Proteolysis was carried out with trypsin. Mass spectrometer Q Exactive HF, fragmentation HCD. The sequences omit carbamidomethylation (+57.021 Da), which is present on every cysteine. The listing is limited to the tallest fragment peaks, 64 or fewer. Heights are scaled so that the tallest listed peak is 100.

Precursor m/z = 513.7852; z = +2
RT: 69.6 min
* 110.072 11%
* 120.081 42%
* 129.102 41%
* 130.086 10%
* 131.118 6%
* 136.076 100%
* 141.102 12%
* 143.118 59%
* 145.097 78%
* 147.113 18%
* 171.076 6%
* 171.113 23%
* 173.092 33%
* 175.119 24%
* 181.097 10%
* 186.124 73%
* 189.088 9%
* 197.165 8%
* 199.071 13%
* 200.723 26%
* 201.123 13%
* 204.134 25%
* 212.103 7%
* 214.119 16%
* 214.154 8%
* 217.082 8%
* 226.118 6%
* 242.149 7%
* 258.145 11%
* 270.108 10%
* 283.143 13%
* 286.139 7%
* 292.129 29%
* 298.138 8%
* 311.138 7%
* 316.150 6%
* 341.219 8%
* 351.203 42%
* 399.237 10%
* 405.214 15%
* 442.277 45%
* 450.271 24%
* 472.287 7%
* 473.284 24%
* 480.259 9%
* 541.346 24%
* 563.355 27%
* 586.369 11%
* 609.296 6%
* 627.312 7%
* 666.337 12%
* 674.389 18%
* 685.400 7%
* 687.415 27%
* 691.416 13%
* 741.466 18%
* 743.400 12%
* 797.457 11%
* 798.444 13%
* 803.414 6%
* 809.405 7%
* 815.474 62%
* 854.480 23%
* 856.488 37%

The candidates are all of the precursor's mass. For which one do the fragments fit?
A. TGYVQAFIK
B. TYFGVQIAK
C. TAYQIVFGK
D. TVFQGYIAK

C

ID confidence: confident
Matched peaks: {"147.113": "y1", "204.134": "y2", "351.203": "y3", "450.271": "y4", "563.355": "y5", "691.416": "y6", "854.480": "y7", "173.092": "b2", "129.102": "y1-H2O", "130.086": "y1-NH3", "186.124": "y2-H2O", "674.389": "y6-NH3", "145.097": "a2", "341.219": "int. QIV", "405.214": "int. YQI", "120.081": "imm. F", "136.076": "imm. Y"}
Probable second peptide in the scan: AVDSLVPIGR, charge 2, m/z 513.80; its peaks: b2 171.113, y1 175.119, b3 286.139, y4 442.277, y5 541.346, y7 741.466, y8 856.488